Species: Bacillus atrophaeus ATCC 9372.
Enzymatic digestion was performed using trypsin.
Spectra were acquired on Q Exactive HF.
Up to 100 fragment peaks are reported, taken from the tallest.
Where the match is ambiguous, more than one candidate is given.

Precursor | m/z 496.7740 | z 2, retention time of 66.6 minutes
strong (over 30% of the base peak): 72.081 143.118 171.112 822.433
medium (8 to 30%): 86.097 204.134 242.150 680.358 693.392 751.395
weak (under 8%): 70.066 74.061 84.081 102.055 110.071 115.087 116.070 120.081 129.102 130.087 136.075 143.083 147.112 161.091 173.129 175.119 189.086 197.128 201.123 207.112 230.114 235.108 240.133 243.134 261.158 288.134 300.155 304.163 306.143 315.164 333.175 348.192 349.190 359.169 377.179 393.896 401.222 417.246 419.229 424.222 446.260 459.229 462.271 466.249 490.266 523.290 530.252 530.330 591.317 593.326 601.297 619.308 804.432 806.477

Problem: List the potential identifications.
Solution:
- AVAASFLEGK (very strong)

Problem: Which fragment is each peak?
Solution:
* 72.081 = imm V
* 84.081 = imm K-NH3
* 86.097 = imm L/I
* 102.055 = imm E
* 115.087 = AA-CO internal
* 120.081 = imm F
* 129.102 = y1-H2O
* 130.087 = y1-NH3
* 143.083 = AA internal
* 143.118 = a2
* 147.112 = y1
* 171.112 = b2
* 204.134 = y2
* 207.112 = SF-CO internal
* 230.114 = AAS internal
* 235.108 = SF internal
* 242.150 = b3
* 243.134 = LE internal
* 261.158 = FL internal
* 288.134 = ASF-H2O internal
* 300.155 = LEG internal
* 306.143 = ASF internal
* 315.164 = y3-H2O
* 333.175 = y3
* 348.192 = SFL internal
* 377.179 = AASF internal
* 419.229 = ASFL internal
* 446.260 = y4
* 593.326 = y5
* 680.358 = y6
* 751.395 = y7
* 822.433 = y8

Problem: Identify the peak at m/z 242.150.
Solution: m/z 242.150 is due to b3, that is, the first 3 residues (AVA), charge 1+.

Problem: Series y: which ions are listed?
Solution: y1, y2, y3, y4, y5, y6, y7 and y8.

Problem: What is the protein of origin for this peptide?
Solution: Enoyl-CoA hydratase (BATR1942_02825, A0ABN3ZBH4), residues 194 to 203.

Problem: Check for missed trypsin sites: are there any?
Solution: Zero missed sites.